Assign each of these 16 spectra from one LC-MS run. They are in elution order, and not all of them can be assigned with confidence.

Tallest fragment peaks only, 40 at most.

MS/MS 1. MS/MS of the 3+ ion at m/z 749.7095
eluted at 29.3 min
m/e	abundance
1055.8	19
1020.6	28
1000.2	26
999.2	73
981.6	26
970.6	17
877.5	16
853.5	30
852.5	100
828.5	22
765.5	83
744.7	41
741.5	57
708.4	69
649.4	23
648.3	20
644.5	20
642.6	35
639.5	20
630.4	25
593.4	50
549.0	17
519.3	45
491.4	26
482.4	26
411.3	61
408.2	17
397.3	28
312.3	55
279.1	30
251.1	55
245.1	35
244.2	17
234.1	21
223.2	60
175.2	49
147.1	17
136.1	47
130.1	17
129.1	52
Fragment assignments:
mz,ion
999.2,y18++
223.2,a2+
251.1,b2+
129.1,y1-H2O+
593.4,y5+
136.1,Y immonium
397.3,y3+
1020.6,y9+
630.4,y11-H2O++
234.1,y2+
639.5,y11++
1055.8,y19++
147.1,y1+
970.6,b9+
Candidate peptides:
  HISSSTELDKENAEIPVYSK - 0.90
PTMs: none
Elemental formula: C97H155N25O36

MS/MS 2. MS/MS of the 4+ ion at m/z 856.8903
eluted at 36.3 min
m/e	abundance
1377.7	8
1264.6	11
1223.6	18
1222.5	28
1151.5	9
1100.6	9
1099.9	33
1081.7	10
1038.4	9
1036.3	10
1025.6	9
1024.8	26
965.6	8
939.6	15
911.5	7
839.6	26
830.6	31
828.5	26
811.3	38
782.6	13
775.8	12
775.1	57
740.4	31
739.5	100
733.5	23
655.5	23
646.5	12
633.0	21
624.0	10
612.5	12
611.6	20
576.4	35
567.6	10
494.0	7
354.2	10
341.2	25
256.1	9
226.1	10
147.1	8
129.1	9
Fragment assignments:
mz,ion
739.5,y15++
775.1,b15++ or y16++
811.3,b8+
576.4,b11++
1222.5,y12+
1024.8,y21++
655.5,y13++
633.0,b12++
611.6,y12++
1223.6,y12+ M+1
1264.6,b12+
226.1,b3-NH3+
1036.3,b10+
1151.5,b11+
1038.4,y10+
965.6,b19-H2O++
1377.7,b13+
Candidate peptides:
  ANGHSTDQPQDLLGNSLQAPASPSSSTSSHCSSR - 0.90
PTMs: none
Elemental formula: C136H218N46O56S

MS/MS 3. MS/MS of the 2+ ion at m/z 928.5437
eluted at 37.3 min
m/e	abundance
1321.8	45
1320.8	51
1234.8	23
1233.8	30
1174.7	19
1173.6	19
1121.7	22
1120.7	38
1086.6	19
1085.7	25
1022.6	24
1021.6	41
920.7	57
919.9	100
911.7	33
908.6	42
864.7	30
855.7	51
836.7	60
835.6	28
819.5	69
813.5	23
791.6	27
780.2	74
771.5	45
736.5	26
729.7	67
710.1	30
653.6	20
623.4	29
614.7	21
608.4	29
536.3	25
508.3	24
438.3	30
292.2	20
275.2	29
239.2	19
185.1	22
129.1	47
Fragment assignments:
mz,ion
919.9,p-H2O++
780.2,y13++
729.7,y12++
836.7,y14++
1320.8,y11+
855.7,b15++
129.1,y1-H2O+
1321.8,y11+ M+1
771.5,y6+
908.6,y7+
1021.6,y8+
1120.7,y9+
1233.8,y10+
438.3,y3+
710.1,b13++
623.4,b6+
608.4,y5+
275.2,y2+
835.6,b8+
791.6,b14++
736.5,b7+
536.3,b5+
1085.7,b10+
1022.6,y8+ M+1
508.3,a5+
1234.8,y10+ M+1
185.1,b2+
1121.7,y9+ M+1
653.6,b12++
1086.6,b10+ M+1
Candidate peptides:
  LALTHSLVLHYGLYKK - 0.99
PTMs: none
Elemental formula: C89H142N22O21

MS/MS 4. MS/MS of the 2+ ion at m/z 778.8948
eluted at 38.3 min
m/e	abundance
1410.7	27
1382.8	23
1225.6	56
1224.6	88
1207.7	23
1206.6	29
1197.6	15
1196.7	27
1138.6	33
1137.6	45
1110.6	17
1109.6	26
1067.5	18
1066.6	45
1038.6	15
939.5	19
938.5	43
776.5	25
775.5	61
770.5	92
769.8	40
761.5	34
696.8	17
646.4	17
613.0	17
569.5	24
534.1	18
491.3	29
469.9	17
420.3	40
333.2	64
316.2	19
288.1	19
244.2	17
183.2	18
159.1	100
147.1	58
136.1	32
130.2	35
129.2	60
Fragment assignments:
mz,ion
159.1,W immonium
1224.6,b11+
333.2,y2+
775.5,b7+
129.2,a1+
147.1,y1+
1225.6,b11+ M+1
1066.6,b9+
1137.6,b10+
938.5,b8+
769.8,p-H2O++
420.3,y3+
1138.6,b10+ M+1
136.1,Y immonium
491.3,y4+
1206.6,b11-H2O+
1410.7,b12+
1196.7,a11+
1109.6,a10+
776.5,b7+ M+1
569.5,b10++
1382.8,y12-H2O+ or a12+
939.5,b8+ M+1
316.2,y2-NH3+
534.1,b9++
1067.5,b9+ M+1
646.4,b6+
469.9,b8++
613.0,b11++
1038.6,a9+
Candidate peptides:
  RLGTFAEYQASWK - 0.99
PTMs: none
Elemental formula: C72H105N19O20

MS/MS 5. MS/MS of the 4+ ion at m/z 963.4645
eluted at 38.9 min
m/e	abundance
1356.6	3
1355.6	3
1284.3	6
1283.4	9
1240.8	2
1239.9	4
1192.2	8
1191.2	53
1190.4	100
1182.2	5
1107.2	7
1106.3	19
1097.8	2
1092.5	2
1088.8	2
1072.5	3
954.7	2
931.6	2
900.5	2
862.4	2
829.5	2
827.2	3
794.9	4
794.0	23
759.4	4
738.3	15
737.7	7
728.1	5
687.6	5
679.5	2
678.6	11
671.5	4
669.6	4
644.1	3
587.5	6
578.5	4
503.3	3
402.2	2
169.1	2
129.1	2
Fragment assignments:
mz,ion
1190.4,y22++
794.0,y22+++
1106.3,y20++
678.6,b15-H2O++
1283.4,y24++
587.5,b13++
687.6,b15++
671.5,b7+
1239.9,y23++
759.4,y7+
644.1,b14++
1355.6,b15-H2O+
503.3,b5+
1072.5,b12+
129.1,y1-H2O+
1092.5,y10+
862.4,y8+
900.5,b10+
829.5,b9+
402.2,b4+
Candidate peptides:
  TKGDTPASAAGDTLSVPAPAVQHEDTIKTECPNTNEGK - 0.90
PTMs: none
Elemental formula: C160H260N46O62S

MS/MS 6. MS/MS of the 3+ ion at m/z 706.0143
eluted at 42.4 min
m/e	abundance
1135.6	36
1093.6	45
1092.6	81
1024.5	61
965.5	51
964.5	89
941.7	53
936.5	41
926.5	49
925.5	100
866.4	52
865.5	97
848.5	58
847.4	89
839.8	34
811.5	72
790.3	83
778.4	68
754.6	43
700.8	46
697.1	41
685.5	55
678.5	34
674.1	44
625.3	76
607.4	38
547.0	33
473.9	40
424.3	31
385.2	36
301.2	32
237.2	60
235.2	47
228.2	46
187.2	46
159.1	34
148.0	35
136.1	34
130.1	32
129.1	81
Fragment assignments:
mz,ion
925.5,y8+
865.5,b9+
964.5,b10+
847.4,b9-H2O+
1092.6,b11+
625.3,y5+
811.5,y7+
778.4,b8+
1024.5,y9+
848.5,b9-H2O+ M+1
941.7,b18++
866.4,b9+ M+1
965.5,b10+ M+1
926.5,y8+ M+1
235.2,y2+
1093.6,b11+ M+1
697.1,b14++
148.0,y1+
136.1,Y immonium
547.0,b11++
Candidate peptides:
  GSYRGGSISVQVNSVKFDSE - 0.99
PTMs: none
Elemental formula: C90H142N26O33

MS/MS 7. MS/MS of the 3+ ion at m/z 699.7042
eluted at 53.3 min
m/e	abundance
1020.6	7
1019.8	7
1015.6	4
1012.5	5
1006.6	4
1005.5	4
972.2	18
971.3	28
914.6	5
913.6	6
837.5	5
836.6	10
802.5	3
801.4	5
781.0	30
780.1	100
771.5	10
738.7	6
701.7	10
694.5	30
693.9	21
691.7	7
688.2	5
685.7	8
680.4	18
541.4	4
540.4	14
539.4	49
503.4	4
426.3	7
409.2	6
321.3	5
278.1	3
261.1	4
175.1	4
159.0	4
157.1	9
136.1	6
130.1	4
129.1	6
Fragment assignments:
mz,ion
780.1,b14++
539.4,y5+
971.3,y18++
693.9,p-H2O+++
680.4,y12++
540.4,y5+ M+1
836.6,b15++
157.1,y1-H2O+
426.3,y4+
129.1,a1+
409.2,y4-NH3+
321.3,b6++
801.4,y7+
159.0,W immonium
175.1,y1+
1015.6,y9+
802.5,y7+ M+1
Candidate peptides:
  RPGSSRPASWTLFDLPGPR - 0.99
PTMs: none
Elemental formula: C94H145N29O26

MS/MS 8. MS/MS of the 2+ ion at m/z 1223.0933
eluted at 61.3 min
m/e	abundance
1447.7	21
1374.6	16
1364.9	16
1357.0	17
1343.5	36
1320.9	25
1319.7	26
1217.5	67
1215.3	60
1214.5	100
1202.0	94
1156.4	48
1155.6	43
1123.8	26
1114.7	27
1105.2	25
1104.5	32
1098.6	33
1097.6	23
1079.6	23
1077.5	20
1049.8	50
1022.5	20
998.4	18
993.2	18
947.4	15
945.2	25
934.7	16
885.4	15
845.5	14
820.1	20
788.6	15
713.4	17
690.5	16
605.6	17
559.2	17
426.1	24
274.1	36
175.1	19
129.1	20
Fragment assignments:
mz,ion
1214.5,p-H2O++
1049.8,y19++
1105.2,y20-H2O++
1447.7,y13+
175.1,y1+
998.4,b9+
Candidate peptides:
  MSEPLQNVVDHMANHLGVSPNR - 0.60

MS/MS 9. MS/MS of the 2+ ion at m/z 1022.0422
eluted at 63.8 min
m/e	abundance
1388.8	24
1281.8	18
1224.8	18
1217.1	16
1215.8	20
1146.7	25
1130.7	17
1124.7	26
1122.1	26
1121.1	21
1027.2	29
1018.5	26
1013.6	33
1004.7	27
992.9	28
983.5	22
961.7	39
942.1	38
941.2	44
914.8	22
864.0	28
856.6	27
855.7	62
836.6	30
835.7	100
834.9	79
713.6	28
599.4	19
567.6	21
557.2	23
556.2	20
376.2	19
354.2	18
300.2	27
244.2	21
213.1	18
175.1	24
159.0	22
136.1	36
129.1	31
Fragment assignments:
mz,ion
834.9,b14++
129.1,y1-H2O+
300.2,b2+
1018.5,y10+
1146.7,y11+
1388.8,y13+
159.0,W immonium
556.2,b4+
376.2,y4+
Candidate peptides:
  LWQQVELKDAILDDSAAK - 0.90
PTMs: none
Elemental formula: C91H147N23O30

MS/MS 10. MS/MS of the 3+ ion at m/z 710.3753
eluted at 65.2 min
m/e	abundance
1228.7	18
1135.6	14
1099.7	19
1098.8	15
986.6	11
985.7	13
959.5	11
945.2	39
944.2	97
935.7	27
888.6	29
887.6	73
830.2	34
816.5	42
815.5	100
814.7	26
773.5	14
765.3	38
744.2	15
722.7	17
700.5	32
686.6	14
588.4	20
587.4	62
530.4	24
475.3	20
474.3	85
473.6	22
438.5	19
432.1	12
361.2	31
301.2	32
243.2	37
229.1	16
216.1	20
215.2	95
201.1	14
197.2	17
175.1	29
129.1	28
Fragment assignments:
mz,ion
815.5,y7+
944.2,y17++
215.2,a2+
474.3,y4+
887.6,y16++
587.4,y5+
816.5,y7+ M+1
243.2,b2+
830.2,y15++
700.5,y6+
361.2,y3+
175.1,y1+
475.3,y4+ M+1
588.4,y5+ M+1
1099.7,y10+
1228.7,y11+
722.7,y13++
985.7,y9+
Candidate peptides:
  EIIDNTSKENGIDIILADR - 0.99
PTMs: none
Elemental formula: C90H153N25O34

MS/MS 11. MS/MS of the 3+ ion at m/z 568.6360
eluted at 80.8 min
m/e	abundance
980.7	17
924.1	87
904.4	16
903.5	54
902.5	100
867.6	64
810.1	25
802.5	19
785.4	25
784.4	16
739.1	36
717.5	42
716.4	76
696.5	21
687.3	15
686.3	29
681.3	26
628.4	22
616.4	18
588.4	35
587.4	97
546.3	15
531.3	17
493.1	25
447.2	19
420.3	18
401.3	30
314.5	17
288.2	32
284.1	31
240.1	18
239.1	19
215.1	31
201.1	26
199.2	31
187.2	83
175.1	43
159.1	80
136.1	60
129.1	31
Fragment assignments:
mz,ion
902.5,y6+
587.4,y4+
159.1,W immonium
716.4,y5+
136.1,Y immonium
903.5,y6+ M+1
175.1,y1+
717.5,y5+ M+1
588.4,y4+ M+1
288.2,y2+
129.1,b2++
401.3,y3+
686.3,b6-NH3+
201.1,y3++
785.4,b7-NH3+
239.1,b2-H2O+
802.5,b7+
784.4,b7-H2O+
687.3,b6-NH3+ M+1
Candidate peptides:
  QKPGEYVWEWILR - 0.99
PTMs: none
Elemental formula: C82H118N20O20

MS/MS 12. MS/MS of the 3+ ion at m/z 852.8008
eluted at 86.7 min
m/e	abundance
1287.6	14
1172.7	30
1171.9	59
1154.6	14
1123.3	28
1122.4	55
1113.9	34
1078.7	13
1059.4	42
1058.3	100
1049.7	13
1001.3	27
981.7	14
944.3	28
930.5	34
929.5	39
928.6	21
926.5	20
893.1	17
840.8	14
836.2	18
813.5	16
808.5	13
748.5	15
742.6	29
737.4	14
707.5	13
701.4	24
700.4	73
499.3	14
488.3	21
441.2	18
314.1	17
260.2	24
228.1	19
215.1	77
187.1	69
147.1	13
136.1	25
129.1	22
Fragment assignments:
mz,ion
1058.3,y18++
215.1,b2+
700.4,y6+
187.1,a2+
1171.9,y20++
1122.4,y19++
929.5,b16++
944.3,y16++
1001.3,y17++
136.1,Y immonium
260.2,y2+
701.4,y6+ M+1
129.1,y1-H2O+
488.3,y4+
926.5,y8+
836.2,y14++
314.1,b3+
813.5,y7+
748.5,y19+++
707.5,y12++
147.1,y1+
Candidate peptides:
  TLVQNNCLTRPNIYLIPDIDLK - 0.99
PTMs: none
Elemental formula: C114H190N30O34S

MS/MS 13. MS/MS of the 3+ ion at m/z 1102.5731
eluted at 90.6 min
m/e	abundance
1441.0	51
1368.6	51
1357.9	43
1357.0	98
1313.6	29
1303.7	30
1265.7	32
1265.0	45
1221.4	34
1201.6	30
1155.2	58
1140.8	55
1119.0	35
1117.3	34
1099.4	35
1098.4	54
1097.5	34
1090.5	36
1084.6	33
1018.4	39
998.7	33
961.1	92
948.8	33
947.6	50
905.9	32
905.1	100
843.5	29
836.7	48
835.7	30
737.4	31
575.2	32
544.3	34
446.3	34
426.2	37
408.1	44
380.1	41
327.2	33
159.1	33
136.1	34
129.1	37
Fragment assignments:
mz,ion
905.1,y25+++
1357.0,y25++
961.1,y27+++
1441.0,y27++
947.6,y9+
1265.0,y23++
408.1,b4-H2O+
1018.4,y10+
426.2,b4+
129.1,y1-H2O+
1090.5,y20++
1221.4,y22++
327.2,b3+
737.4,y7+
843.5,y23+++
Candidate peptides:
  [-17.0265]-QQSVPAPSSFDSPVQHLLEEKAPLPPVPAEK - 0.90
PTMs: cyclisation to pyroglutamate on the N-terminus
Elemental formula: C150H233N37O47

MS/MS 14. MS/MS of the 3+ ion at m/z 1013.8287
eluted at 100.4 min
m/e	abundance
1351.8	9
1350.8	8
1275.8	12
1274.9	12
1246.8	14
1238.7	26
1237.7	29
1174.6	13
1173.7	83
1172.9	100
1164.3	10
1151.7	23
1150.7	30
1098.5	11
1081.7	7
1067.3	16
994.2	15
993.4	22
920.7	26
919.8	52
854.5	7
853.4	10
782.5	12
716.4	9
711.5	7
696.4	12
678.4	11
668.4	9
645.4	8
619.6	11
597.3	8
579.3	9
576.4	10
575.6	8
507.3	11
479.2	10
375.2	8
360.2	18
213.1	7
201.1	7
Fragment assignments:
mz,ion
1172.9,y22++
919.8,y18++
1150.7,y11+
1237.7,y12+
1238.7,y12+ M+1
1151.7,y11+ M+1
993.4,y19++
782.5,y22+++
1274.9,y24++
696.4,b7+
619.6,y12++
678.4,b7-H2O+
853.4,y8+
668.4,a7+
716.4,y7+
1350.8,y13+
375.2,y3+
645.4,y6+
854.5,y8+ M+1
201.1,b2+
Candidate peptides:
  VTGSFGFPDFFPCDTAISPSLHAAAQISR - 0.90
PTMs: none
Elemental formula: C138H203N35O41S

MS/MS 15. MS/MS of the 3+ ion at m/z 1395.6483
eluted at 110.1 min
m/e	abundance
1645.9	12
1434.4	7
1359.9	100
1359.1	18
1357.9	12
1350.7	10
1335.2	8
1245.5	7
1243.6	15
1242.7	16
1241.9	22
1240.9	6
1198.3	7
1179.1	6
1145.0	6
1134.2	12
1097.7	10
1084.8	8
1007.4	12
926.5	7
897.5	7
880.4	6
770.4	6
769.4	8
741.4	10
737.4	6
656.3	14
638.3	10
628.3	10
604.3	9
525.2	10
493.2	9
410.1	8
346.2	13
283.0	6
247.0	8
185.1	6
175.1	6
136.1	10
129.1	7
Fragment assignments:
mz,ion
1241.9,y21++
656.3,b5+
346.2,b3+
1007.4,y17++
638.3,b5-H2O+
136.1,Y immonium
628.3,a5+
741.4,a6+
493.2,b4+
769.4,b6+
247.0,b2+
897.5,b7+
1245.5,y10+
1198.3,y20++
737.4,y12++
880.4,b7-NH3+
175.1,y1+
Candidate peptides:
  MDVFYLQPECSSSTDSPVWYTSTSLDRNTLENMLVR - 0.90
PTMs: none
Elemental formula: C181H278N46O62S3

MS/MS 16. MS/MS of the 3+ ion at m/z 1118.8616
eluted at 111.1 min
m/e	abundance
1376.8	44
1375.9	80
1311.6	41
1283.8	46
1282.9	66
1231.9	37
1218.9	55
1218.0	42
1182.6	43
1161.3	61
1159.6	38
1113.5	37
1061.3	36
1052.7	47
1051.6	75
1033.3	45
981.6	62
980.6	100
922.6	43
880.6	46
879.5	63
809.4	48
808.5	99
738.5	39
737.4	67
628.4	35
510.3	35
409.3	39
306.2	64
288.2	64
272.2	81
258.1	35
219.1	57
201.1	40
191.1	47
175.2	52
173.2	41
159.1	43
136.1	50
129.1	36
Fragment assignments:
mz,ion
272.2,y2+
1375.9,y25++
288.2,b3-H2O+
306.2,b3+
1161.3,y22++
219.1,b2+
1218.9,y23++
175.2,y1+
191.1,a2+
159.1,W immonium
409.3,y3+
1061.3,y20++
510.3,y4+
Candidate peptides:
  AFSLGQWEDSLEVSSFCSEALVTCAALTHPR - 0.90
PTMs: none
Elemental formula: C147H224N38O48S2

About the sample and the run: The material is from Mus musculus. Experimental condition: strain: TX1072 female embryonic stem cell line or derived clone; material: embryonic stem cell nuclear extract; extract: anti-FLAG immunoprecipitation, on-bead digest. Digestion protease: trypsin. The measurements used Orbitrap Fusion as the mass spectrometer and HCD for fragmentation. Fragments were measured at unit resolution, so match them within 0.5 m/z.